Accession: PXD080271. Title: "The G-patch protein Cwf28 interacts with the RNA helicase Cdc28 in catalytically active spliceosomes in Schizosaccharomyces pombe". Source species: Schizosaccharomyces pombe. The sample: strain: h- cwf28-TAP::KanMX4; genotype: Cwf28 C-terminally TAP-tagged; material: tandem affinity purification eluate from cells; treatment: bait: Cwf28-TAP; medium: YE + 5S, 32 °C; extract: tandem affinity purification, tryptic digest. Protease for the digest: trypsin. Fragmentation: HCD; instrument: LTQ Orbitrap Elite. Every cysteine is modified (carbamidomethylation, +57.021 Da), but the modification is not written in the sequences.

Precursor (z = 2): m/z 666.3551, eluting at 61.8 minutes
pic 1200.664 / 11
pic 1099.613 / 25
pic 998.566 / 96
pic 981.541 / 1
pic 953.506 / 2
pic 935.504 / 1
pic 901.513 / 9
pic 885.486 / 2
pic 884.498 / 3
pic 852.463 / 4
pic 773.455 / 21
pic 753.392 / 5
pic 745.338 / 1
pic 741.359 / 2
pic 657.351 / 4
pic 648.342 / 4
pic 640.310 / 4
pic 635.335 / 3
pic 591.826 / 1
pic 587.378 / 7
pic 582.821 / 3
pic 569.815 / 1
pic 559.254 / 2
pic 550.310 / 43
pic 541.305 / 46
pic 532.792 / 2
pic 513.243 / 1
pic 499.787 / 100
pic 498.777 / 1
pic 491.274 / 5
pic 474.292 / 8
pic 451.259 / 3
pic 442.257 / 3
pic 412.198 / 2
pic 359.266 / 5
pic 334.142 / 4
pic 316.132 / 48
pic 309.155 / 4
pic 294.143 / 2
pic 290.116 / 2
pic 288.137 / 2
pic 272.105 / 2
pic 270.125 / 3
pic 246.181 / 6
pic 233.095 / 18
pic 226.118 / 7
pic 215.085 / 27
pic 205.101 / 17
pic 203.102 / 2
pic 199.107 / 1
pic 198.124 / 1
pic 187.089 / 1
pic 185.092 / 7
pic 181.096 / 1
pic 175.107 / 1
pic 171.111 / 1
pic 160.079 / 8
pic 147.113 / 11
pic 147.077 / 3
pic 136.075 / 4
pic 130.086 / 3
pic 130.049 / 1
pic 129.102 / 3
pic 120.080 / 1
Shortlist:
1) MTTPQWIDIVK, 99%
Mods: none | Formula: C61H98N14O17S | Calculated monoisotopic mass: 1330.6955 Da | Share of listed intensity explained: 90% | Order taken from the database: none
Fragment assignments:
| m/z | ion |
|---|---|
| 129.102 | y1-H2O+ |
| 130.086 | y1-NH3+ |
| 147.113 | y1+ |
| 171.111 | internal TP-CO |
| 175.107 | internal TT-CO |
| 181.096 | internal TP-H2O |
| 185.092 | internal TT-H2O |
| 198.124 | internal PQ-CO |
| 199.107 | internal TP |
| 203.102 | internal TT |
| 205.101 | a2+ |
| 215.085 | b2-H2O+ |
| 226.118 | internal PQ |
| 233.095 | b2+ |
| 246.181 | y2+ |
| 316.132 | b3-H2O+ |
| 334.142 | b3+ |
| 359.266 | y3+ |
| 412.198 | internal PQW |
| 442.257 | y7-H2O++ |
| 451.259 | y7++ |
| 474.292 | y4+ |
| 491.274 | y8-NH3++ |
| 499.787 | y8++ |
| 513.243 | internal TPQW |
| 541.305 | y9-H2O++ |
| 550.310 | y9++ |
| 559.254 | b5+ |
| 587.378 | y5+ |
| 591.826 | y10-H2O++ |
| 640.310 | internal PQWID |
| 657.351 | prec-H2O++ |
| 745.338 | b6+ |
| 753.392 | internal PQWIDI |
| 773.455 | y6+ |
| 901.513 | y7+ |
| 981.541 | y8-NH3+ |
| 998.566 | y8+ |
| 1099.613 | y9+ |
| 1200.664 | y10+ |